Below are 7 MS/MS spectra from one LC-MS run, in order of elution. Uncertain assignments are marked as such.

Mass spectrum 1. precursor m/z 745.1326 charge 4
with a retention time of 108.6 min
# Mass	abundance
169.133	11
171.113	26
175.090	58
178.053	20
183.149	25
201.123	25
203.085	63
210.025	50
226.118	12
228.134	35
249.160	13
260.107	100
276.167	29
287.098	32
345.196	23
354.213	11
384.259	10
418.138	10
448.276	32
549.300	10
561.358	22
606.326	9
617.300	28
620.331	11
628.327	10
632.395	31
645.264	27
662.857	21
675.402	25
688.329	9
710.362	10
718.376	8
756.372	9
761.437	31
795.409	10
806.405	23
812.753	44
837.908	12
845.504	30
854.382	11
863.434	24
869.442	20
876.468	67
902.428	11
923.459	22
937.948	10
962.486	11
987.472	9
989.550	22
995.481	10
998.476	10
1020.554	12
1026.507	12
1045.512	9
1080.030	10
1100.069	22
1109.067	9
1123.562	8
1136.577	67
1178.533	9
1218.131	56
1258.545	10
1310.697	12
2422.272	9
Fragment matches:
- 171.113: int GL
- 175.090: a2+
- 201.123: int SI
- 203.085: b2+
- 228.134: int GLG
- 260.107: b3+
- 448.276: y4+
- 561.358: y5+
- 632.395: y6+
- 761.437: y7+
- 806.405: b22+++
- 876.468: y8+
- 989.550: y9+
- 1045.512: b10-H2O+
- 1109.067: b20++
- 1136.577: y20++
- 1218.131: y21++
- 1310.697: y12+
Candidates, best first: {"MAGLGLYGHYVRPH[Oxidation]VGTYLDEAITSIK": 0.15, "MAGLGLYGH[Oxidation]YVRPHVGTYLDEAITSIK": 0.15, "MAGLGLYGHYVRP[Oxidation]HVGTYLDEAITSIK": 0.10}
Observed mass: 2976.501 Da

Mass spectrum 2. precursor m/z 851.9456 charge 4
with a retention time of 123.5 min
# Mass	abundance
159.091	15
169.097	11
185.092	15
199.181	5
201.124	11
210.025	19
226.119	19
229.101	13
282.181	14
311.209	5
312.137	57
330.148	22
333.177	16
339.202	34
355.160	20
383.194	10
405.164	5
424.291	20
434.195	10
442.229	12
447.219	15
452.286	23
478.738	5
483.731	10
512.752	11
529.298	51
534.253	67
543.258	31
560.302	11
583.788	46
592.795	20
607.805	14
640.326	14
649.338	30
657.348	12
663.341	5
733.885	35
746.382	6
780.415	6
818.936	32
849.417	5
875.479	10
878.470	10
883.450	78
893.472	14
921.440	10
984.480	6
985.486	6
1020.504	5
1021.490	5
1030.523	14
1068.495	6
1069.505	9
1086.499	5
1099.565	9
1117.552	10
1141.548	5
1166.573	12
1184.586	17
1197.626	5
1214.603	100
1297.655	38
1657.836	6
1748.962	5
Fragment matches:
- 169.097: int PA
- 185.092: int PS
- 201.124: int TV
- 226.119: int PQ
- 229.101: int PM
- 282.181: int LPA
- 312.137: int PMT-H2O
- 330.148: int PMT
- 333.177: y3+
- 339.202: int PALG
- 355.160: b6-H2O++
- 383.194: int PVGE
- 405.164: b3+
- 434.195: b8-H2O++
- 442.229: y8++
- 452.286: int PALGL
- 483.731: b9-H2O++
- 529.298: y5+
- 534.253: b10-H2O++
- 543.258: b10++
- 583.788: b11-H2O++
- 592.795: b11++
- 607.805: y11++
- 640.326: y6-NH3+
- 649.338: b12++
- 657.348: y6+
- 883.450: y8+
- 984.480: b9+
- 985.486: b9+ isotope
- 1030.523: y9+
- 1068.495: b10-NH3+
- 1117.552: y10+
- 1166.573: b11-H2O+
- 1184.586: b11+
- 1214.603: y11+
- 1297.655: b12+
- 1748.962: b17+
Candidates, best first: {"[Carbamyl]-SHHPPQGTVTVLPALGLPMTLPSFPEQPVGEK": 0.25}
Observed mass: 3403.753 Da

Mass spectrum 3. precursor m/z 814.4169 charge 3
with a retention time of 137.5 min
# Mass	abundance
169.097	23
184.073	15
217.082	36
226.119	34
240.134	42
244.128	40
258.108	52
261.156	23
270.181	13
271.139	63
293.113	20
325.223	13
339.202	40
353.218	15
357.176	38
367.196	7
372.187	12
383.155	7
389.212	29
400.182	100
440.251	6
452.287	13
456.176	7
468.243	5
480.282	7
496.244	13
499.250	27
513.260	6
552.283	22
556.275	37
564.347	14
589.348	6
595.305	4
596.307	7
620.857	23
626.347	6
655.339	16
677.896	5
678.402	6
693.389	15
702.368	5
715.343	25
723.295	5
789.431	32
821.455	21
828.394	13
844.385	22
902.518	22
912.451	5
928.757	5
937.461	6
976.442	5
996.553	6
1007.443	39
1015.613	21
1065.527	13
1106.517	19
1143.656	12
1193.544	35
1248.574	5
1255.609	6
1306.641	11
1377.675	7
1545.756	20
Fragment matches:
- 169.097: int PA
- 226.119: int QP
- 240.134: int PAA
- 258.108: int QE
- 270.181: int GVL
- 271.139: b2+
- 293.113: int YE
- 339.202: int LQP
- 353.218: int PAAI
- 357.176: int QEV
- 372.187: a3+
- 383.155: b3-NH3+
- 389.212: y3+
- 400.182: b3+
- 440.251: int PAAIS
- 456.176: int YEY
- 499.250: b4+
- 552.283: y4+
- 556.275: b5+
- 655.339: b6+
- 715.343: y5+
- 828.394: y14-H2O++
- 844.385: y6+
- 1007.443: y7+
- 1106.517: y8+
- 1193.544: y9+
- 1306.641: y10+
- 1377.675: y11+
- 1545.756: y13+
Candidates, best first: {"[Carbamyl]-VQEVGVLQPAAISVYEYYNQK": 0.85, "[Carbamyl]-VQEVGVLQPAAISVYEYYQNK": 0.05}
Observed mass: 2440.229 Da

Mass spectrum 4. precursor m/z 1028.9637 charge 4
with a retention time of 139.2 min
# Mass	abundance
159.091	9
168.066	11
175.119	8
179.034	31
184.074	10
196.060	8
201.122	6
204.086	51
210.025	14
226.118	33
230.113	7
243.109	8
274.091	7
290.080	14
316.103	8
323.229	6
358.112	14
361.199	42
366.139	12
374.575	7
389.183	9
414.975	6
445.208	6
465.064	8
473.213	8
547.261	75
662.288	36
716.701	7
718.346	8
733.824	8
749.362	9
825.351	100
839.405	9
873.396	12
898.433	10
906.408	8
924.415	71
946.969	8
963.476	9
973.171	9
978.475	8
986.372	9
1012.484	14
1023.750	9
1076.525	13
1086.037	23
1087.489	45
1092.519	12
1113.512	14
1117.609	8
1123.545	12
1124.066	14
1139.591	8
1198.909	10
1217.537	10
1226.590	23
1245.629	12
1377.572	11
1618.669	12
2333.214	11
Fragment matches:
- 159.091: immonium W
- 175.119: y1+
- 226.118: int PQ
- 230.113: int TQ
- 243.109: int GGQ
- 290.080: int C[Carbamidomethyl]E
- 361.199: y2+
- 389.183: int PQY
- 473.213: b5-H2O+
- 547.261: y4+
- 662.288: y5+
- 718.346: b7+
- 825.351: y6+
- 906.408: y7-H2O+
- 924.415: y7+
- 963.476: b18-H2O++
- 1012.484: b19-NH3++
- 1076.525: b20-NH3++
- 1087.489: y8+
- 1618.669: y13+
Candidates, best first: {"GTQGFNILTGEFVDHVLDPQYYGGQC[Carbamidomethyl]EYVYN[Deamidated]GEWR": 0.90}
Observed mass: 4111.826 Da

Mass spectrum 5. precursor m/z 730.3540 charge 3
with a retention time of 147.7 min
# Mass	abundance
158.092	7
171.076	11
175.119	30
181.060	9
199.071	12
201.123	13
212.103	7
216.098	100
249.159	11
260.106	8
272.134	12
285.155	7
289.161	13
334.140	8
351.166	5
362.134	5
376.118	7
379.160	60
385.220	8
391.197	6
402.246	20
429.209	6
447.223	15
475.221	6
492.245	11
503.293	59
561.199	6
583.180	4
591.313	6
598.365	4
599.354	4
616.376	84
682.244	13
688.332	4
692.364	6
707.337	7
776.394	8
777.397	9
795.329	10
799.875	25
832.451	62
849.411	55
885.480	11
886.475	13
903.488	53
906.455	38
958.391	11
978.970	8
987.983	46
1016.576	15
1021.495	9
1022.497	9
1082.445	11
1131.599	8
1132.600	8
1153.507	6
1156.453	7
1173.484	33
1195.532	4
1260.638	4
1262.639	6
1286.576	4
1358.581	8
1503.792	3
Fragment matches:
- 158.092: y1-NH3+
- 175.119: y1+
- 199.071: b2-NH3+
- 216.098: b2+
- 272.134: y2-NH3+
- 285.155: int VNA
- 289.161: y2+
- 351.166: a3+
- 362.134: b3-NH3+
- 379.160: b3+
- 385.220: y3-NH3+
- 391.197: int NYI
- 402.246: y3+
- 475.221: b4-NH3+
- 492.245: b4+
- 503.293: y4+
- 591.313: b5+
- 598.365: y5-H2O+
- 599.354: y5-NH3+
- 616.376: y5+
- 688.332: b6-NH3+
- 707.337: y12++
- 776.394: b7+
- 799.875: y14++
- 832.451: y7+
- 849.411: y15++
- 885.480: y8-H2O+
- 903.488: y8+
- 978.970: y17-NH3++
- 1016.576: y9+
- 1131.599: y10+
- 1132.600: y10+ isotope
- 1156.453: b10-NH3+
- 1173.484: b10+
- 1286.576: b11+
Candidates, best first: {"TNYIVNAMEDIATDITLNR, carrying a sodium ion in place of a proton (+21.982 Da) at an undetermined site": 0.90}
Observed mass: 2188.040 Da

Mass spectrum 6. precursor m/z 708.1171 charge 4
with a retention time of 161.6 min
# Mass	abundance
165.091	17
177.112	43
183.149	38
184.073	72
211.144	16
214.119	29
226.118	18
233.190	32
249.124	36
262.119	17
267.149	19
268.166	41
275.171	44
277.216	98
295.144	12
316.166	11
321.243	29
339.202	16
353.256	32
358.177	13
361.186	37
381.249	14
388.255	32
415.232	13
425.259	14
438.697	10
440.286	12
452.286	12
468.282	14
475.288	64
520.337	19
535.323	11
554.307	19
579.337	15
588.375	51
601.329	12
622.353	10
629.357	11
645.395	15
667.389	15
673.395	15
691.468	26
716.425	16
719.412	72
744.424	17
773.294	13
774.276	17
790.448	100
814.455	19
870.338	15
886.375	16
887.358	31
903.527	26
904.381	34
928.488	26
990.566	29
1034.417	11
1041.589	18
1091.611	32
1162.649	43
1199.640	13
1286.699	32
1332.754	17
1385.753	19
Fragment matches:
- 268.166: int PLG
- 275.171: y3+
- 316.166: int LAM
- 381.249: int PLGI
- 388.255: y4+
- 452.286: int PLGIA
- 475.288: y5+
- 588.375: y6+
- 719.412: y7+
- 773.294: b7-H2O+
- 774.276: b7-NH3+
- 790.448: y8+
- 886.375: b8-H2O+
- 887.358: b8-NH3+
- 903.527: y9+
- 904.381: b8+
- 990.566: y10+
- 1034.417: b9-NH3+
- 1091.611: y11+
- 1162.649: y12+
- 1332.754: y14+
Candidates, best first: {"ANTENM[Oxidation]NIFFSPLGIATSLAMLSLGAK with an M+2 precursor": 0.90}
Observed mass: 2828.439 Da (M+2 peak)

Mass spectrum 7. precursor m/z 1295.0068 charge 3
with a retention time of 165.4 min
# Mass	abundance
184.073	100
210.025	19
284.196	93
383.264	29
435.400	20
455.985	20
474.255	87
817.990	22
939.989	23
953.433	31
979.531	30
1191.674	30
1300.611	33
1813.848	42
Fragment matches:
- 284.196: b3+
- 383.264: b4+
- 474.255: y4+
- 953.433: y8+
- 1300.611: y11+
- 1813.848: y16+
Candidates, best first: {"LAVVPEMAPLLQVLVYSMLPSETVIAYSMNFPTEK with an M+2 precursor": 0.35, "LAVVPEMAPLLQ[Deamidated]VLVYSMLPSETVIAYSMNFPTEK with an M+1 precursor": 0.25}
Observed mass: 3881.999 Da (M+2 peak)

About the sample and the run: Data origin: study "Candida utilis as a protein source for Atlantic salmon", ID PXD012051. Taxon: Salmo salar. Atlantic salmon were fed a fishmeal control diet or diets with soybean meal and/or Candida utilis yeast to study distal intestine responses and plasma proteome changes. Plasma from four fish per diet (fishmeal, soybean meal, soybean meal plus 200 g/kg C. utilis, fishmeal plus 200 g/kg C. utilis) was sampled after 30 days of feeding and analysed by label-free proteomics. Recorded for this sample: material: blood plasma. Digestion was done with trypsin. The experiment used Q Exactive as its mass spectrometer.